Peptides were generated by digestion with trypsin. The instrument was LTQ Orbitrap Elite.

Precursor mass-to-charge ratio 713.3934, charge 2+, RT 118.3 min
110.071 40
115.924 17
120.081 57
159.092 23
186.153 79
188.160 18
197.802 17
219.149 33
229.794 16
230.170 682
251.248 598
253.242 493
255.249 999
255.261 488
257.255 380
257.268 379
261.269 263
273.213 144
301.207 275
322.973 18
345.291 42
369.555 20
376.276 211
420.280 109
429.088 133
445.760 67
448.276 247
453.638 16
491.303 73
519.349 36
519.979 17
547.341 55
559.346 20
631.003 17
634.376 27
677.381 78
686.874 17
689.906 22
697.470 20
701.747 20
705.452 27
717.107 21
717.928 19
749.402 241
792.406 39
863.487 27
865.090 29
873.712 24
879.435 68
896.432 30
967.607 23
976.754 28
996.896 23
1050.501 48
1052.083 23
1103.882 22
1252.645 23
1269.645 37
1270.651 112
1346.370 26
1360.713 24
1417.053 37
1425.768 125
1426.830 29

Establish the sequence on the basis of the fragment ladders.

Precursor (2+) at m/z 713.3934: neutral mass 1424.772 Da.

In the y series, reading runs from the C-terminus and begins at water plus a proton (19.018):
y1 376.276: +357.258 = K(+229.16)
y2 491.303: +115.027 = D
y3 677.381: +186.078 = W
y4 792.406: +115.025 = D
y5 879.435: +87.029 = S
The whole peptide (MH+) lies 546.34 above the last y ion, matching an open gap

Start at 1.007 (a proton) and follow the b series from the N-terminus:
b1 301.207: +300.200 = A with the terminal +229.16
b2 448.276: +147.069 = F
b3 547.341: +99.065 = V
b4 634.376: +87.035 = S
b5 749.402: +115.026 = D
b7 1050.501: +301.099 = a mass that would fit D + W
From the last b ion to the whole peptide (MH+, less water): 357.27 = K(+229.16)

Match = (+229.16)-AFVSDWDK(+229.16), mass (calc.) = 1424.771 Da.

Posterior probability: 0.99
Assigned peaks: 376.276 y1, 491.303 y2, 677.381 y3, 792.406 y4, 879.435 y5, 301.207 b1, 448.276 b2, 547.341 b3, 634.376 b4, 749.402 b5, 1050.501 b7, 273.213 a1, 420.280 a2, 519.349 a3, 1425.768 prec, 120.081 imm. F, 159.092 imm. W, 230.170 intact tag